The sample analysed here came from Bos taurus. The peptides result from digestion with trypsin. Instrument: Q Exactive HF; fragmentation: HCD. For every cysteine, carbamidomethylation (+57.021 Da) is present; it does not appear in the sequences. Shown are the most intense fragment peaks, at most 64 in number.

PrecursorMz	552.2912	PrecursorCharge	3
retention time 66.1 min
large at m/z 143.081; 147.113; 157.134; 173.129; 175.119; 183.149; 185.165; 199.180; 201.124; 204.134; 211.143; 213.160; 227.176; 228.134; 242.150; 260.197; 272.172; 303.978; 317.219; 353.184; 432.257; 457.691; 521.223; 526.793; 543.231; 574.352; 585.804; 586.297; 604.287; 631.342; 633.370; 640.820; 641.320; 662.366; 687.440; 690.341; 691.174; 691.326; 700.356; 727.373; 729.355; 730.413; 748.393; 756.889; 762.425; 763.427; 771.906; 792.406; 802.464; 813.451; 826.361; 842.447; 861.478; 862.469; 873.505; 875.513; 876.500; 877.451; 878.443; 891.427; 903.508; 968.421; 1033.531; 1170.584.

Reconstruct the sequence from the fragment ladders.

The neutral mass of the precursor (m/z 552.2912, 3+) is 1653.852 Da.

y ladder (C-terminus first), start = water + proton (19.018):
y1 147.113: +128.095 = K
y2 204.134: +57.021 = G
y3 317.219: +113.085 = L/I
y 574.352: +257.133 = perhaps A + W, or E + K, or R + T (order unknown)
y 687.440: +113.088 = L/I
y 802.464: +115.024 = D
y 873.505: +71.041 = A
y 1033.531: +160.026 = C(+57.02)
y 1170.584: +137.053 = H
Remainder from the last y ion to MH+: 484.28 = an unresolved gap

b series read N-terminus first; origin at a proton (1.007):
b2 143.081: +142.074 = perhaps A + A
b 968.421: +825.340 = an unresolved gap

The complement of y 1170.584 lies 342.20 from b 143.081: an unresolved gap

These singly charged ions give only part of the sequence: {142.074}{342.20}HCADL{257.133}LGK. Mass does not tell L from I, so L stands for either.

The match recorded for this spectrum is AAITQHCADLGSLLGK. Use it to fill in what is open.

The gap of 142.074 is AA, calculated 142.074.
The gap of 342.20 is ITQ, calculated 342.190.
The gap of 257.133 is GSL, calculated 257.138.
The peptide's calculated mass is 1653.851 Da.

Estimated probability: 99%
Peak identities: 143.081 b2, 147.113 y1, 204.134 y2, 317.219 y3, 574.352 y6, 585.804 y11++, 604.287 b12-H2O++, 640.820 y12-H2O++, 641.320 y12-NH3++, 687.440 y7, 700.356 y13++, 748.393 y14-NH3++, 756.889 y14++, 792.406 y15++, 802.464 y8, 873.505 y9, 968.421 b9, 1033.531 y10, 1170.584 y11